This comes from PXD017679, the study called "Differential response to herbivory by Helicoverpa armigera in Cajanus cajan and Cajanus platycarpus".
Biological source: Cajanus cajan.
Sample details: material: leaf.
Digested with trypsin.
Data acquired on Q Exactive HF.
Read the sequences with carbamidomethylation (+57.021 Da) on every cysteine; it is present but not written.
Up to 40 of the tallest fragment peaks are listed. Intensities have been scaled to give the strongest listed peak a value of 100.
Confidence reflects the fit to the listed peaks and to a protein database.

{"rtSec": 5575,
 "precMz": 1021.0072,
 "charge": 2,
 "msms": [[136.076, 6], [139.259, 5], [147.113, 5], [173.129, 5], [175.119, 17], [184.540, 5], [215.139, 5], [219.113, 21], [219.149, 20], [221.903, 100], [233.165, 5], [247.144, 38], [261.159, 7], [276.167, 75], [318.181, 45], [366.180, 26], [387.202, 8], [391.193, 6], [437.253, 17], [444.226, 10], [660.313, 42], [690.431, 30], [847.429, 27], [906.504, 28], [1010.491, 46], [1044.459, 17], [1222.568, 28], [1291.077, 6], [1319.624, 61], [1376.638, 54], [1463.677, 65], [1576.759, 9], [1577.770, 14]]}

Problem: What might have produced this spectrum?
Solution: VFAFLSGPPDYGTGQLDTR, 99%

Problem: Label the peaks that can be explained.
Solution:
175.12,y1 +R
276.17,y2 +T
391.19,y3 +D
847.43,y8
1010.49,y9 +Y
1222.57,y11 +PD
1319.62,y12 +P
660.31,y12^2
1376.64,y13 +G
1463.68,y14 +S
1576.76,y15 +L
247.14,b2 +VF
318.18,b3 +A
219.15,a2
219.11,internal-FA
233.17,internal-FL-CO
261.16,internal-FL
366.18,internal-FAF
136.08,immonium Y
1577.77,y15 iso1

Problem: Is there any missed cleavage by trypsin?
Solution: No, none.

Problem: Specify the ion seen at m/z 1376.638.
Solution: At m/z 1376.638 the ion is y13, which denotes the last 13 residues (GPPDYGTGQLDTR), charge 1+.

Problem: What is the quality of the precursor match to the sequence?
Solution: Error in ppm: +2.2 (calculated m/z 1021.0049).

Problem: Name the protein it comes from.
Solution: Protein transport protein SEC24 (KK1_022365, A0A151TNT2), residues 250 to 268.